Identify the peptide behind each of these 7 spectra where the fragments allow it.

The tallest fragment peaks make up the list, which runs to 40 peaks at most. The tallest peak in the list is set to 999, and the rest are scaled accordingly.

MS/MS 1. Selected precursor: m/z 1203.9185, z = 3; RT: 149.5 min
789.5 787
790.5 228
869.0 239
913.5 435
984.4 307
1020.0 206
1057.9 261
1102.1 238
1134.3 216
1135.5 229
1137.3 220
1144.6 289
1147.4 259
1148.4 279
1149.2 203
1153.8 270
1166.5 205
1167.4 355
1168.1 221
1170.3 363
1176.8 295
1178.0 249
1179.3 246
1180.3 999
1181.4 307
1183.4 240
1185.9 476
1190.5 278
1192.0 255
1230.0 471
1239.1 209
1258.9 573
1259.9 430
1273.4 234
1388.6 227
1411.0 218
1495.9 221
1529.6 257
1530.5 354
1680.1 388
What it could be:
  [TMTpro]-WIGQPPGLNEVLAGLELEDEC[Carbamidomethyl]AGC[Carbamidomethyl]TDGTFR selected as M+1, 0.90
Theoretical neutral mass: 3607.7248 Da
Matched intensity: 32%
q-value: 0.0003
Protein's organism: Homo sapiens
Peak assignments: 789.5 b4, 790.5 b4 M+1, 913.5 y8, 984.4 y9, 1057.9 y19++, 1102.1 b18-H2O++, 1144.6 y10, 1153.8 b8, 1273.4 y11, 1388.6 y12, 1411.0 y26++, 1495.9 b11, 1680.1 b13

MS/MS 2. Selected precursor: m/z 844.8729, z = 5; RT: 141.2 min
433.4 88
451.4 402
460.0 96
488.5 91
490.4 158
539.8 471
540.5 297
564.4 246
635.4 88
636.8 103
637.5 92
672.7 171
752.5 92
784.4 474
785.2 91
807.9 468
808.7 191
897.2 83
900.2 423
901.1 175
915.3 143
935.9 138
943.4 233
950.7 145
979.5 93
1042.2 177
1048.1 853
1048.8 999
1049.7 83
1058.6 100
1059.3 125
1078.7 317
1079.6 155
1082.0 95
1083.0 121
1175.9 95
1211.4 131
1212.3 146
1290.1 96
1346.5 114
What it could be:
  [TMTpro]-QGFDLNVPGGEIDASLK[TMTpro]APDVDVNIAGPDAALK[TMTpro] selected as M+1, 0.80
  [TMTpro]-QGFDLNVPGGEIDASLK[TMTpro]APDVDVN[Deamidated]IAGPDAALK[TMTpro], 0.15
The 1 Da shift has two readings: isotope or deamidation.
Protein's organism: Homo sapiens
Peak assignments for the first candidate: 433.4 b1 or y1-H2O, 451.4 y1, 460.0 y6++, 488.5 y7++, 490.4 b2, 539.8 b7++, 564.4 y2, 635.4 y3, 637.5 b3, 752.5 b4, 897.2 y21+++, 900.2 y15++, 935.9 y16++, 950.7 b16-H2O++, 979.5 b6, 1048.1 y26+++, 1078.7 b7, 1079.6 b7 M+1, 1175.9 b17++, 1211.4 b18++

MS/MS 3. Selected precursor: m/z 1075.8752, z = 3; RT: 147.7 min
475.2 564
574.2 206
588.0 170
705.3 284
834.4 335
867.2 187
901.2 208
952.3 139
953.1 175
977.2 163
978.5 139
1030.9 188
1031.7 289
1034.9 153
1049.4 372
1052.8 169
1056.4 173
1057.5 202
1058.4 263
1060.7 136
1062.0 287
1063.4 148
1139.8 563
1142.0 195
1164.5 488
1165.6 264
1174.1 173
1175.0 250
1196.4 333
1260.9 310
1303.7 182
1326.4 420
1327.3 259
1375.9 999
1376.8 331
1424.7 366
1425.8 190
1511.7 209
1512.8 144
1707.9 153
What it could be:
  [TMTpro]-QTGQQDSDPYSPVTIDQILEMVN[Deamidated]GQR selected as M+1, 0.80
  [TMTpro]-QTGQQDSDPYSPVTIDQILEMVNGQ[Deamidated]R selected as M+1, 0.10
Protein's organism: Homo sapiens
Peak assignments for the first candidate: 475.2 y4, 574.2 y5, 705.3 y6, 834.4 y7, 901.2 y16++, 1030.9 y18++, 1049.4 b7, 1139.8 b18++, 1164.5 b8, 1165.6 b8 M+1, 1196.4 b19++, 1260.9 b20++, 1303.7 y11, 1326.4 b21++, 1375.9 b22++, 1424.7 b10, 1425.8 b10 M+1, 1511.7 b11, 1512.8 b11 M+1, 1707.9 b13

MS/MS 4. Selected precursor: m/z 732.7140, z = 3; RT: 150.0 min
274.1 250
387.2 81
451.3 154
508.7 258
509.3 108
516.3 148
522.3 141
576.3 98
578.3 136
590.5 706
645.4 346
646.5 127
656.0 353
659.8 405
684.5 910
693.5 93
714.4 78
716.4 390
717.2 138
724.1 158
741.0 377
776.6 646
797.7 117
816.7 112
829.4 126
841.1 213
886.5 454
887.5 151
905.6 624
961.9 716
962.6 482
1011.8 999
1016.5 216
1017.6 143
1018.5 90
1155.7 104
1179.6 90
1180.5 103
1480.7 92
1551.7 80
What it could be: unassigned

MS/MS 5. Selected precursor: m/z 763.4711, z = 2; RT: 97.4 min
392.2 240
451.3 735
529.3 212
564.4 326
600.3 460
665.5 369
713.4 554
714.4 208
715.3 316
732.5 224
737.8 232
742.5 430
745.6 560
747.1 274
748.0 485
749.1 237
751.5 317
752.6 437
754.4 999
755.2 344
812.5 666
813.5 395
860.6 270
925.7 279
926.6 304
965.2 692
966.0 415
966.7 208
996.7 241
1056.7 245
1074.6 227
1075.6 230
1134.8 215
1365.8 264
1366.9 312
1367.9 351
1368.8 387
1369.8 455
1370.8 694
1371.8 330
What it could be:
  [TMTpro]-SHAIFTIK[TMTpro] selected as M+1, 0.99
Theoretical neutral mass: 1523.9321 Da
Matched intensity: 36%
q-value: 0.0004
Protein's organism: Homo sapiens
Peak assignments: 392.2 b1, 451.3 y1, 529.3 b2, 564.4 y2, 600.3 b3, 665.5 y3, 713.4 b4, 714.4 b4 M+1, 812.5 y4, 813.5 y4 M+1, 860.6 b5, 925.7 y5, 996.7 y6, 1056.7 b7-H2O, 1074.6 b7

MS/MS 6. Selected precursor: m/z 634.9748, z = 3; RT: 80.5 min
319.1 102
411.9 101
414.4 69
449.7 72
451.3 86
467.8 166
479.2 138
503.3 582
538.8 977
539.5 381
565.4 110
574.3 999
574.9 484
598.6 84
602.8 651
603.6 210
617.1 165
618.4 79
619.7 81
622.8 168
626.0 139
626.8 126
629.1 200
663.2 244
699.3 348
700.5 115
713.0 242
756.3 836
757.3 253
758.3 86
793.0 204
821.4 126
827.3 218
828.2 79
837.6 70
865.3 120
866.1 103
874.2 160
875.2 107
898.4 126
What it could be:
  [TMTpro]-SIEDQGAAAGGYC[Carbamidomethyl]GSR, 0.90
Theoretical neutral mass: 1901.8862 Da
Precursor error: +8.6 ppm
Matched intensity: 67%
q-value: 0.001
Protein's organism: Homo sapiens
Peptide ends: one end was not made by the enzyme
Peak assignments: 319.1 y3, 414.4 y8++, 449.7 y9++, 479.2 y4, 503.3 b7++, 538.8 b8++, 565.4 b9-H2O++, 574.3 b9++, 602.8 b10++, 629.1 p-H2O+++, 699.3 y6, 700.5 y6 M+1, 713.0 b12++, 756.3 y7, 757.3 y7 M+1, 793.0 b13++, 821.4 b14++, 827.3 y8, 828.2 y8 M+1, 898.4 y9

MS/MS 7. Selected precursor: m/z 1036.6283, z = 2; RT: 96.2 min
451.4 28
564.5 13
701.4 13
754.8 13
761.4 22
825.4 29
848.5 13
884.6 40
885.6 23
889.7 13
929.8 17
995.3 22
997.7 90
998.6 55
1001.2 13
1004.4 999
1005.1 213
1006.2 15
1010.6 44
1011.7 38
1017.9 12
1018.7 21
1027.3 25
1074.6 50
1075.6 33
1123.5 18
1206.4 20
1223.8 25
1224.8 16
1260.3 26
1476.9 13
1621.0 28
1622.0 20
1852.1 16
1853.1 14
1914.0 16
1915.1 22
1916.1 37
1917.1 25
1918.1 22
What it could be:
  [TMTpro]-FK[TMTpro]IPEM[Oxidation]HLK[TMTpro] selected as M+1, 0.90
Theoretical neutral mass: 2070.2481 Da
Matched intensity: 21%
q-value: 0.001
Protein's organism: Homo sapiens
Peak assignments: 451.4 y1, 564.5 y2, 884.6 b2, 885.6 b2 M+1, 997.7 b3, 998.6 b3 M+1, 1027.3 p-H2O++, 1074.6 y6, 1075.6 y6 M+1, 1223.8 b5, 1224.8 b5 M+1, 1621.0 b8, 1622.0 b8 M+1

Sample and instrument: Taxon: Homo sapiens. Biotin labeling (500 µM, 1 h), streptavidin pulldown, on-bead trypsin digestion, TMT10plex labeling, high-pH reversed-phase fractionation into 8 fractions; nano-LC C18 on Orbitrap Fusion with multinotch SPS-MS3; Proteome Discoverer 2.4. Recorded for this sample: strain: HEK293A; material: cells; extract: streptavidin pulldown of biotinylated proteins; multiplexed conditions: Galphaq(Q209L)-TurboID, Galphaq(wild type)-TurboID, TurboID-CaaX control. Peptides were generated by digestion with trypsin. Fragmentation: CID; instrument: Orbitrap Fusion. Fragment masses are of low resolution, good to about 0.5 m/z.